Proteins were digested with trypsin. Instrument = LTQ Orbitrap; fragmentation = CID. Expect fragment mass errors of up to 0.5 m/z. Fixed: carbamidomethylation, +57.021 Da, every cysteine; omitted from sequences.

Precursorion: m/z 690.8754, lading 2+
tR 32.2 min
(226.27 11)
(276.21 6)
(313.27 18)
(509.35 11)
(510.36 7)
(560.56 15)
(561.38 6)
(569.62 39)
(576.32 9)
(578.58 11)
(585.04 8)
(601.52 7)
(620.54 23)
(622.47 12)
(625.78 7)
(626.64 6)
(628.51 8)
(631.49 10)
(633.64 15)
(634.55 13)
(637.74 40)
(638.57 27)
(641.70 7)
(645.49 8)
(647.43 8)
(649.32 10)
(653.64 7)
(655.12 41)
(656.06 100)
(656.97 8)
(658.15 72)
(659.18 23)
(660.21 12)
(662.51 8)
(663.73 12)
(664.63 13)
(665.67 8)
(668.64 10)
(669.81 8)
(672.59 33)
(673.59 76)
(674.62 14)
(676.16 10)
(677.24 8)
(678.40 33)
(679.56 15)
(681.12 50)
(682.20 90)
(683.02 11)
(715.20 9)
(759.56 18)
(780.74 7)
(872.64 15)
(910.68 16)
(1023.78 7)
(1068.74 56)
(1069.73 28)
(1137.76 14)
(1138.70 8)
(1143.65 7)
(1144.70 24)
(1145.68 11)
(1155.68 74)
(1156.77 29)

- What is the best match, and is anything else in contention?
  {"PQSPVIQATAGSPK": "near certain, 99%"}

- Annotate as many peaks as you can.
  226.27 (b2) | 313.27 (b3) | 509.35 (b5) | 560.56 (y6) | 561.38 (y6 M+1) | 578.58 (y12^2) | 622.47 (b6) | 631.49 (y7) | 633.64 (y13-H2O^2) | 682.20 (precursor-H2O^2) | 759.56 (y8) | 872.64 (y9) | 1068.74 (y11) | 1069.73 (y11 M+1) | 1137.76 (b12) | 1155.68 (y12) | 1156.77 (y12 M+1)

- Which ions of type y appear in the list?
  y6, y7, y8, y9, y11 and y12.

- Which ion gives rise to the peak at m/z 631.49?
  m/z 631.49, ion y7, the last 7 residues (ATAGSPK), charge 1+.

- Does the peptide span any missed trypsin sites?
  None present.